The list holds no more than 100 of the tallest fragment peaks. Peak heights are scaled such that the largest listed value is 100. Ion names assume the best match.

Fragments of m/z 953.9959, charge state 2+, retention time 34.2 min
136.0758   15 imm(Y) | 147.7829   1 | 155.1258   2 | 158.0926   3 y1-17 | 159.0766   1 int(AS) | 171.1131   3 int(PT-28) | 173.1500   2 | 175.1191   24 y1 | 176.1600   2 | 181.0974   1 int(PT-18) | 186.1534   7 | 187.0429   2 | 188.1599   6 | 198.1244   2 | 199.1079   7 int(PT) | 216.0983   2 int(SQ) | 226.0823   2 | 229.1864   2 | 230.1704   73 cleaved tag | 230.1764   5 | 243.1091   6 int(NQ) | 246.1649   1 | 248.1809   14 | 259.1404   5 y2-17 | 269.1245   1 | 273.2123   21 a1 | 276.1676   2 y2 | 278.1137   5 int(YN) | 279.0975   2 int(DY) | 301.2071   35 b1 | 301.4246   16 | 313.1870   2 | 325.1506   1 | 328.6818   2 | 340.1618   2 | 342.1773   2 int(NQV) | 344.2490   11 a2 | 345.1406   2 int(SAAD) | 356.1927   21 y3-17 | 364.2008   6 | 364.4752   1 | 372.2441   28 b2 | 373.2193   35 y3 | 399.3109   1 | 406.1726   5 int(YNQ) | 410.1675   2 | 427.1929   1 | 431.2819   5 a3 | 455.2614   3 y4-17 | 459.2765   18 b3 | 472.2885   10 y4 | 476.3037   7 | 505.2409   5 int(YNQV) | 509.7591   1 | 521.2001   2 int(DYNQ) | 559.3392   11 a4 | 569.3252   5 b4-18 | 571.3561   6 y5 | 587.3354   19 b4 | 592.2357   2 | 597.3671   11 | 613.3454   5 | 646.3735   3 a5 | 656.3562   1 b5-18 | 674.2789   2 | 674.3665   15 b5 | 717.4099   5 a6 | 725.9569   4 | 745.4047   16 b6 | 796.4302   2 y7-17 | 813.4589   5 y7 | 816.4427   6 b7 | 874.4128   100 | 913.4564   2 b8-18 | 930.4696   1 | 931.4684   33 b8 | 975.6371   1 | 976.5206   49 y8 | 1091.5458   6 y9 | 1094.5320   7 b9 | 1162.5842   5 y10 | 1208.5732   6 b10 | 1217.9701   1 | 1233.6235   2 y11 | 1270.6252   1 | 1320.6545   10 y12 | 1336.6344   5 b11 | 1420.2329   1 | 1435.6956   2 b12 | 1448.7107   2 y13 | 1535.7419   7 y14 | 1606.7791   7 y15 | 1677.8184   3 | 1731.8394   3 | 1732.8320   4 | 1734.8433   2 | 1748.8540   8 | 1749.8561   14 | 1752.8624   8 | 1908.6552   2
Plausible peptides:
1. (tmt)-AASQSAADYNQVVPTR | very strong
Chemical formula: C78[13C]4H132N23[15N]O28
Calculated monoisotopic mass: 1905.9747 Da
Precursor mass error: +1.3 ppm
Matched intensity: 69%
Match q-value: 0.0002
From protein: Rho GTPase-activating protein 21 (Arhgap21, Q6DFV3)
Location: 412-427
Precursor neutral mass: 1905.977 Da
Order taken from the database: none

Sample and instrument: Taxonomy: Mus musculus. Sample conditions: run type: fraction series; material: hippocampus; time: 12 months of age; extract: RIPA-insoluble fraction (8 M urea, 2% SDS); tmt mix: wild type and N40K transgenic; fraction: 30. Digestion protease: trypsin. Precursors were fragmented using HCD; instrument: Q Exactive HF.